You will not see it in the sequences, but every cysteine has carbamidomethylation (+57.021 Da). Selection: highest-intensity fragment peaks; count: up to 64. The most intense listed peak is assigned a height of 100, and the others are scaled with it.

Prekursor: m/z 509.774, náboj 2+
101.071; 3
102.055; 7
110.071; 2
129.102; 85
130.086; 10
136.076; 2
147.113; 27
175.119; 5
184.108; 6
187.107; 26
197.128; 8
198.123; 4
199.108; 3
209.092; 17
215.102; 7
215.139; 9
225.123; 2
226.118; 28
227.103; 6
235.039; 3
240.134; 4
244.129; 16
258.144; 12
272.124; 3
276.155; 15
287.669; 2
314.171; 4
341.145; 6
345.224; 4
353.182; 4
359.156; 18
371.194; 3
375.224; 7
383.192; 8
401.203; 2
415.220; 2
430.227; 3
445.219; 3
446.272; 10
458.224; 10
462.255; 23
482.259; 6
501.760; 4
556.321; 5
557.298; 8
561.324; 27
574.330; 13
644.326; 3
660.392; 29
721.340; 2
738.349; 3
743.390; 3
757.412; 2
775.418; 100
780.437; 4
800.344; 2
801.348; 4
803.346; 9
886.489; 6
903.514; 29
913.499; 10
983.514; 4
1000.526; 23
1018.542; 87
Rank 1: DKDVVSVEK - secure
Chemical formula: C43H75N11O17
Intensity explained: 76%
Bonds covered: 8 of 8
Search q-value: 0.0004
Stretches of unproven order: none
Peak identities:
775.418	y7
1018.542	parent
129.102	y1-H2O
903.514	y8
660.392	y6
226.118	b2-H2O
147.113	y1
561.324	y5
187.107	VS internal
462.255	y4
359.156	b3
244.129	b2
276.155	y2
258.144	y2-H2O
458.224	b4
130.086	y1-NH3
557.298	b5
375.224	y3
102.055	imm(E)
215.102	DV internal
341.145	b3-H2O
886.489	y8-NH3
227.103	b2-NH3
314.171	DVV internal
644.326	b6
743.390	b7
430.227	a4
401.203	DVVS internal
757.412	y7-H2O
415.220	VSVE internal

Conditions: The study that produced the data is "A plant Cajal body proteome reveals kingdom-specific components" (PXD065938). The biological source of the sample is Nicotiana benthamiana. Enzyme: trypsin. Peaks come from MaxQuant's processed lists, in which most multiply charged fragments are given as 1+.